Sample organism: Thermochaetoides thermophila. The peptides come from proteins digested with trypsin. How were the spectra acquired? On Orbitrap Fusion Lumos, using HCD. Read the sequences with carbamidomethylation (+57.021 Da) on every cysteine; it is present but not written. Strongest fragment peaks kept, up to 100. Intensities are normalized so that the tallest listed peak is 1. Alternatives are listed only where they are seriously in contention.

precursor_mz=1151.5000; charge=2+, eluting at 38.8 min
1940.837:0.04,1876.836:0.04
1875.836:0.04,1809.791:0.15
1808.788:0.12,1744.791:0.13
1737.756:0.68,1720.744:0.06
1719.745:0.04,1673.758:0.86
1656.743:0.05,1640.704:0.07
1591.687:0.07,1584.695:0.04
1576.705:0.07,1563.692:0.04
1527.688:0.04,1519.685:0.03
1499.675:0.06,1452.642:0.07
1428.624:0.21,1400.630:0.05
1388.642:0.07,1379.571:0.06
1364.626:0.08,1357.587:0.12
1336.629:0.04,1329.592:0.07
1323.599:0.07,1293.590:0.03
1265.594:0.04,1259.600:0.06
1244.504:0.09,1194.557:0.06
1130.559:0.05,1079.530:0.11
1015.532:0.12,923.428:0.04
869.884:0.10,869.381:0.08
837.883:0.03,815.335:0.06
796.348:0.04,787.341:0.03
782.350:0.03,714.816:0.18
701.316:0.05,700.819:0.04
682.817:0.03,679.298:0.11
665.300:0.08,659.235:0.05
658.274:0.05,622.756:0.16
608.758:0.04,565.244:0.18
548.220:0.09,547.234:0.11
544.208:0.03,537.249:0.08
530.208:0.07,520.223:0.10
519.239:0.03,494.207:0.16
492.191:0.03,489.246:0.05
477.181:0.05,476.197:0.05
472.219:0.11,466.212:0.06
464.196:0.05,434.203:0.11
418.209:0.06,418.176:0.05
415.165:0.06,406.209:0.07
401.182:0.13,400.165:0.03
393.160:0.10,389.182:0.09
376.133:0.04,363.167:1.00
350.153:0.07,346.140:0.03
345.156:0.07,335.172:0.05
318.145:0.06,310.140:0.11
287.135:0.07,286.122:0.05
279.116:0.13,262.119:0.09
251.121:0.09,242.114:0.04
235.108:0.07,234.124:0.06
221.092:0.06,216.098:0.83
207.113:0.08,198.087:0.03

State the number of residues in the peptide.
21 amino acid residues.

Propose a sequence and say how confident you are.
TNFMAPGMEEDRPM[Oxidation]GQIAYGA (99%)

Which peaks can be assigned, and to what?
{"y3": 310.140, "y9": 923.428, "y10": 1079.530, "y11": 1194.557, "y12": 1323.599, "y13": 1452.642, "y15": 1640.704, "y16": 1737.756, "y16²⁺": 869.381, "y17": 1808.788, "b2": 216.098, "b3": 363.167, "b4": 494.207, "b5": 565.244, "b12": 1379.571, "y10-CH4SO": 1015.532, "y11-CH4SO": 1130.559, "y12-CH4SO": 1259.600, "y13-CH4SO": 1388.642, "y14-CH4SO": 1519.685, "y15-CH4SO": 1576.705, "y16-CH4SO": 1673.758, "y16-H2O": 1719.745, "y16-NH3": 1720.744, "y17-CH4SO": 1744.791, "y18-CH4SO": 1875.836, "b2-H2O": 198.087, "b3-H2O": 345.156, "b3-NH3": 346.140, "b4-H2O": 476.197, "b4-NH3": 477.181, "b5-H2O": 547.234, "b5-NH3": 548.220, "a3": 335.172, "a4": 466.212, "a5": 537.249, "internal AY-CO": 207.113, "internal YG": 221.092, "internal NF-CO": 234.124, "internal AY": 235.108, "internal FM-CO": 251.121, "internal NF": 262.119, "internal FM": 279.116, "internal PGM": 286.122, "internal FMA": 350.153, "internal NFM": 393.160, "internal PGME": 415.165, "internal NFMA": 464.196, "internal PGMEE": 544.208, "internal PGMEED": 659.235, "y16²⁺ isotope": 869.884, "y17 isotope": 1809.791, "y18-CH4SO isotope": 1876.836}

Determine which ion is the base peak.
The annotation at m/z 363.167 is b3, which stands for the first 3 residues (TNF), charge 1+.

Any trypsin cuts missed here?
There are none.

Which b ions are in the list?
b2, b3, b4, b5 and b12.

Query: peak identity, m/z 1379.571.
It is b12 at m/z 1379.571: the first 12 residues (TNFMAPGMEEDR), charge 1+.